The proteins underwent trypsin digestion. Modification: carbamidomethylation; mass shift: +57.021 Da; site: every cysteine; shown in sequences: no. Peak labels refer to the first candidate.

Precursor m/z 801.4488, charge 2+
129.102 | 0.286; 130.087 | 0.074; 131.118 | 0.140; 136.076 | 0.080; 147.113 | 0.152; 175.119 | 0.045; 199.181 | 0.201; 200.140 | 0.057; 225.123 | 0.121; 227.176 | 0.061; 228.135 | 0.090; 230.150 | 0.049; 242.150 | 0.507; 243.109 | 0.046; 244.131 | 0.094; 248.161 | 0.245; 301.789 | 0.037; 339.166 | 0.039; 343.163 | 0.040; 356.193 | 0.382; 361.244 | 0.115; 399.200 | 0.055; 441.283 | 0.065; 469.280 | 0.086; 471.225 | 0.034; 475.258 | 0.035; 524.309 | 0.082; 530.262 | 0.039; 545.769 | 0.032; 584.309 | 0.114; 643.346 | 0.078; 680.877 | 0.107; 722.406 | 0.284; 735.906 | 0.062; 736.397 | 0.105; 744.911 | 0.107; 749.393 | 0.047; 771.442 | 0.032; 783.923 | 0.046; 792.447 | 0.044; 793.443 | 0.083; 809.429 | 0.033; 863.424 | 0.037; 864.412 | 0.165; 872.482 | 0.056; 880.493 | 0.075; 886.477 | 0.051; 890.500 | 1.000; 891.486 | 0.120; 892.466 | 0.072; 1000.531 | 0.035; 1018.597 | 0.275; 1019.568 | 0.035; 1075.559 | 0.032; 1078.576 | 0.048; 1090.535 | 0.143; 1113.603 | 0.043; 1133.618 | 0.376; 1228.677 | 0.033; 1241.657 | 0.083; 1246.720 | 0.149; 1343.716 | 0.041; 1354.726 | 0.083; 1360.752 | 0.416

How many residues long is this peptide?
Residues: 14.

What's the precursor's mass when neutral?
It is 1600.883 Da, since (m/z − 1.00728) × 2 gives that value.

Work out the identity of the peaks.
147.11 = y1 +K, 248.16 = y2 +T, 361.24 = y3 +L, 524.31 = y4 +Y, 722.41 = y6 +PT, 793.44 = y7 +A, 890.50 = y8 +P, 1018.60 = y9 +K, 1133.62 = y10 +D, 1246.72 = y11 +L, 1360.75 = y12 +N, 680.88 = y12²⁺, 744.91 = y13²⁺ +Q, 242.15 = b2 +IQ, 356.19 = b3 +N, 469.28 = b4 +L, 584.31 = b5 +D, 880.49 = b8 +KPA, 1078.58 = b10 +PT, 1241.66 = b11 +Y, 1354.73 = b12 +L, 129.10 = y1-H2O, 130.09 = y1-NH3, 230.15 = y2-H2O, 872.48 = y8-H2O, 1228.68 = y11-H2O, 1343.72 = y12-NH3, 735.91 = y13-H2O²⁺, 736.40 = y13-NH3²⁺, 225.12 = b2-NH3, 339.17 = b3-NH3, 441.28 = a4, 792.45 = prec-H2O²⁺, 200.14 = int NL-CO, 228.14 = int NL, 243.11 = int QN, 244.13 = int DK, 343.16 = int NLD, 475.26 = int PTYL, 530.26 = int PAPTY, 643.35 = int PAPTYL, 136.08 = Imm-Y

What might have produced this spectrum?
{"IQNLDKPAPTYLTK": 0.99}

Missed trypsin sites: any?
The peptide contains none.

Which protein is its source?
asparagine--tRNA ligase (SMACR_02218, A0A8S8ZUV0), residues 46 to 59.

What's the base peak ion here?
That's y8 at m/z 890.500, in other words the last 8 residues (PAPTYLTK), charge 1+.